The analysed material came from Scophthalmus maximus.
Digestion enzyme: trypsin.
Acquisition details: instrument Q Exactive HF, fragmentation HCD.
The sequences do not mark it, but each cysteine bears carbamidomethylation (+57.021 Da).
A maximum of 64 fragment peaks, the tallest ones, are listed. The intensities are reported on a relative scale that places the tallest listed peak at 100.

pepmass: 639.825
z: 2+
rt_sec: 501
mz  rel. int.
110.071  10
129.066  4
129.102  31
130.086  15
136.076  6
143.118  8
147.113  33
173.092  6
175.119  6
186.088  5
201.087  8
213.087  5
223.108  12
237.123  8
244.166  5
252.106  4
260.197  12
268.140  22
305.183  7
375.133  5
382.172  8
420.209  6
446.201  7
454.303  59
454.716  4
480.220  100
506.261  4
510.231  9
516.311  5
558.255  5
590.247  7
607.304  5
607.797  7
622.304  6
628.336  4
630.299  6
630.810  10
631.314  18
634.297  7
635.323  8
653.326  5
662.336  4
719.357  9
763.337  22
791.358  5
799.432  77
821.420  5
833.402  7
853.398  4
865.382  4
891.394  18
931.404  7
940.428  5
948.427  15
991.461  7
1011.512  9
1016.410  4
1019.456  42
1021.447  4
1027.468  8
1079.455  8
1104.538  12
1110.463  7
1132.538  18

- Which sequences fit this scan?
  (pyro)-QRPDPGEQQIK
Confidence: 99%

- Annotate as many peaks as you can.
  147.113,y1 +K
260.197,y2 +I
516.311,y4 +QQ
799.432,y7 +PGE
1011.512,y9 +PD
506.261,y9++
268.140,b2 +(pyro)-QR
480.220,b4 +PD
634.297,b6 +PG
763.337,b7 +E
382.172,b7++
891.394,b8 +Q
446.201,b8++
1019.456,b9 +Q
510.231,b9++
1132.538,b10 +I
129.102,y1-H2O
130.086,y1-NH3
628.336,y5-NH3
558.255,b10-NH3++
991.461,a9
1104.538,a10
631.314,parent-NH3++
213.087,int PD
653.326,int PGEQQI

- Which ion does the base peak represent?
  Assignment for m/z 480.220: b4, i.e. the first 4 residues (QRPD), charge 1+.